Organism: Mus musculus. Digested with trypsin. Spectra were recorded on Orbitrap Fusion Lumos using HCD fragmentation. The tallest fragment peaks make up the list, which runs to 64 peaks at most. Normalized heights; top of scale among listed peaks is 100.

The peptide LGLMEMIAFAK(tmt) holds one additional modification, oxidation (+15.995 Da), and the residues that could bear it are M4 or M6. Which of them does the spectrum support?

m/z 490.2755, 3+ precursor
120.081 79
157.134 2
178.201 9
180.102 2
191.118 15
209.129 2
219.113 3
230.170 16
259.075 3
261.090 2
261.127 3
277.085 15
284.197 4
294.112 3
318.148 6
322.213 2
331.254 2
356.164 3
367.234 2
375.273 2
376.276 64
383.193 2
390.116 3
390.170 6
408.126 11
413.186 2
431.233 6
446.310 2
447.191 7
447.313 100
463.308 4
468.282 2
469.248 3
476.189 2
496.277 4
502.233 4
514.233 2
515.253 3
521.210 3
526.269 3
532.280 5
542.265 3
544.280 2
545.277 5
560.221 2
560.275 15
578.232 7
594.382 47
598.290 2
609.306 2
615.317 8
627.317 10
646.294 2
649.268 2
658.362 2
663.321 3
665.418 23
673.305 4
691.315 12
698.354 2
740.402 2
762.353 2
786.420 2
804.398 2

With the modification on M4 there is a fit to b4+ at 431.233 and b5+ at 560.275; with it on M6 there is not. LGLM(ox)EMIAFAK(tmt), with M4 as the site.

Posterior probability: 0.95
Other possibilities: LGLMEM(ox)IAFAK(tmt) - 0.05
Peaks accounted for for the leading candidate: 376.276 (y1+ +K(tmt)) | 447.313 (y2+ +A) | 594.382 (y3+ +F) | 665.418 (y4+ +A) | 284.197 (b3+ +LGL) | 431.233 (b4+ +M(ox)) | 560.275 (b5+ +E) | 691.315 (b6+ +M) | 804.398 (b7+ +I) | 367.234 (b4-CH4SO+) | 496.277 (b5-CH4SO+) | 542.265 (b5-H2O+) | 627.317 (b6-CH4SO+) | 673.305 (b6-H2O+) | 740.402 (b7-CH4SO+) | 532.280 (a5+) | 663.321 (a6+) | 191.118 (int(AF-CO)) | 219.113 (int(AF)) | 259.075 (int(M(ox)E-H2O)) | 261.090 (int(EM)) | 261.127 (int(LM(ox))) | 277.085 (int(M(ox)E)) | 318.148 (int(GLM(ox))) | 390.116 (int(M(ox)EM-H2O)) | 390.170 (int(LM(ox)E)) | 408.126 (int(M(ox)EM)) | 447.191 (int(GLM(ox)E)) | 521.210 (int(LM(ox)EM)) | 120.081 (immonium F) | 230.170 (cleaved tag)